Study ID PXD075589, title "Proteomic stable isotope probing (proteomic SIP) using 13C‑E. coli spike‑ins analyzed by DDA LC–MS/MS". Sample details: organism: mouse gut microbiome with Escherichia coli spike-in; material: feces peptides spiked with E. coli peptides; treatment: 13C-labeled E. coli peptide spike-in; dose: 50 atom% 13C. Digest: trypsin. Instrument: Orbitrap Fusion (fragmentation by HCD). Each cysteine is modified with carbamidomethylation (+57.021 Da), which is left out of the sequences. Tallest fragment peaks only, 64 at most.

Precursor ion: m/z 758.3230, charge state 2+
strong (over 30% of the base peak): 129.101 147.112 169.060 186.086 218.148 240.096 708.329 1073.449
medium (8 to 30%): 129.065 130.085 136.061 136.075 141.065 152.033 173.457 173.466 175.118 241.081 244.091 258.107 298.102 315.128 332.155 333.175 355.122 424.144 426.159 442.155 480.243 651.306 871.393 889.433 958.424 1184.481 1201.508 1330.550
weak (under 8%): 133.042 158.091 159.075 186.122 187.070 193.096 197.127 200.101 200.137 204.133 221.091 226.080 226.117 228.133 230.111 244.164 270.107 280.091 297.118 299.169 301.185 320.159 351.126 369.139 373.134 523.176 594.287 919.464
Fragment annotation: y(1) = 147.112, y(2) = 218.148, y(3) = 333.175, y(4) = 480.243, y(5) = 594.287, y(6) = 651.306, y(7) = 708.329, y(8) = 871.393, y(9) = 958.424, y(10) = 1073.449, y(11) = 1201.508, y(12) = 1330.550, b(2) = 186.086, b(3) = 315.128, y(1)-18 = 129.101, y(1)-17 = 130.085, y(2)-18 = 200.137, y(11)-17 = 1184.481, b(2)-17 = 169.060, b(3)-18 = 297.118, b(3)-17 = 298.102, b(4)-17 = 426.159, a(2) = 158.091, DA-28 internal = 159.075, DA internal = 187.070, YG-28 internal = 193.096, YG internal = 221.091, QE-28 internal = 230.111, QE-18 internal = 240.096, QD internal = 244.091, QE internal = 258.107, EQD-18 internal = 355.122, EQD internal = 373.134, immonium Y = 136.075
Suggested sequence: GQEQDSYGGNFDAK [high, 99%]
PTMs: none
Molecular formula: C63H90N18O26
Calculated mass: 1514.6274 Da
Share of listed intensity explained: 74%
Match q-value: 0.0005
Specificity: one end was not made by the enzyme